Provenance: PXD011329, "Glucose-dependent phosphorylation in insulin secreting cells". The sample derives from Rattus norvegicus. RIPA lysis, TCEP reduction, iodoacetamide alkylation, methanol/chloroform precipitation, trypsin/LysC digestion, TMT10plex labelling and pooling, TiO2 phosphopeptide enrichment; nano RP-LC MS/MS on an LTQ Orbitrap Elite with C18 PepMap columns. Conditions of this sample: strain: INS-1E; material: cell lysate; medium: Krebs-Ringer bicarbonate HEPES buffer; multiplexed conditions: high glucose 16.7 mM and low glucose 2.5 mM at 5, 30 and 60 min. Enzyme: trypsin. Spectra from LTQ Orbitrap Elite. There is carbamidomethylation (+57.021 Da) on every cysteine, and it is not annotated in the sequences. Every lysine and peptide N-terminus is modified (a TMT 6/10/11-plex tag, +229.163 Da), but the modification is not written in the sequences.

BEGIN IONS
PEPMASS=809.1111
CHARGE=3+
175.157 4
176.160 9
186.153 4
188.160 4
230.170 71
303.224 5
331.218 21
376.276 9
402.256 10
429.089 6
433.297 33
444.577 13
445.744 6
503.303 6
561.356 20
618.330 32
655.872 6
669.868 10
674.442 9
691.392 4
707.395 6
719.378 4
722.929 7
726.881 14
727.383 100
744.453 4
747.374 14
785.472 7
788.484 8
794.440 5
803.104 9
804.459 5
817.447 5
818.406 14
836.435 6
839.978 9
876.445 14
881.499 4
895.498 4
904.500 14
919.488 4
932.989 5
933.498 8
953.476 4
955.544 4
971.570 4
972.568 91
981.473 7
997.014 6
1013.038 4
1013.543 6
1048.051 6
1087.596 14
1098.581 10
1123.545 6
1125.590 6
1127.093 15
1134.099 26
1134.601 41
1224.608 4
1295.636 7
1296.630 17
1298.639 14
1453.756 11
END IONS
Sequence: TATDEAYKDPSNLQGK
Confidence: 0.99
Molecular formula: C97[13C]12H176N23[15N]3O35; Monoisotopic mass: 2424.3105 Da; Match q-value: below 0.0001; Order not shown by the fragments: P10-S11
Peak assignments: 230.170 cleaved tag, 303.224 a1, 331.218 b1, 376.276 y1, 402.256 b2, 433.297 y2, 503.303 b3, 561.356 y3, 618.330 b4, 669.868 b8^2, 674.442 y4, 707.395 int. AYKD, 719.378 a5, 722.929 y9^2, 727.383 b9^2, 747.374 b5, 788.484 y5, 803.104 precursor-H2O^3, 804.459 y10^2, 818.406 b6, 839.978 y11^2, 876.445 b12^2, 895.498 y12-H2O^2, 904.500 y12^2, 932.989 b13^2, 933.498 b13^2 13C, 953.476 a7, 955.544 y7-NH3, 972.568 y7, 981.473 b7, 997.014 b14^2, 1048.051 y15^2, 1087.596 y8, 1453.756 b9